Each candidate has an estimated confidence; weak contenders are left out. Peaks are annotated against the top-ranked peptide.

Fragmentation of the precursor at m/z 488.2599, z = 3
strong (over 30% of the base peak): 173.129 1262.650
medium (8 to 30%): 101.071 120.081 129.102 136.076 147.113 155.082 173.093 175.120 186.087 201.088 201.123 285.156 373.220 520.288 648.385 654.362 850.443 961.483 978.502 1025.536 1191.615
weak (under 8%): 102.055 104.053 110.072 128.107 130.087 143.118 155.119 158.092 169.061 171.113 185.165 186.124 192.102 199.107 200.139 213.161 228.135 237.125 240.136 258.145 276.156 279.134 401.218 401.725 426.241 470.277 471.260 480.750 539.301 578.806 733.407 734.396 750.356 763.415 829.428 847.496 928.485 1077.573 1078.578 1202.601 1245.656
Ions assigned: y1 175.12, y3 373.22, y4 520.29, y5 648.39, y6 763.42, y7 850.44, y8 978.50, y9 1077.57, y10 1191.62, y11 1262.65, b2 201.12, y1-NH3 158.09, y8-NH3 961.48, y8-H2O²⁺ 480.75, a2 173.13, internal VA-CO 143.12, internal VA 171.11, internal AN 186.09, internal PT 199.11, internal VQ-CO 200.14, internal VQ 228.14, internal VAN 285.16, imm(Q) 101.07, imm(F) 120.08
Interpretation: TVANVQSDKFPTR, 0.99
Intensity explained: 61%
Bond coverage: 10 of 12
Neutral mass: 1461.758 Da
Cleavage: one end was not made by the enzyme
Order not fixed by the main ion series: T1-V2, P11-T12

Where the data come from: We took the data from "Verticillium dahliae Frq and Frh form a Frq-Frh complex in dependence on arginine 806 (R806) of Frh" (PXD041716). The biological material was derived from Verticillium dahliae JR2. Sample conditions: strain: JR2; material: mycelium; medium: simulated xylem medium; time: 2 days; extract: GFP pull-down eluate. Protease: trypsin. Instrument = Q Exactive HF. Peaks come from MaxQuant's processed lists, in which most multiply charged fragments are given as 1+.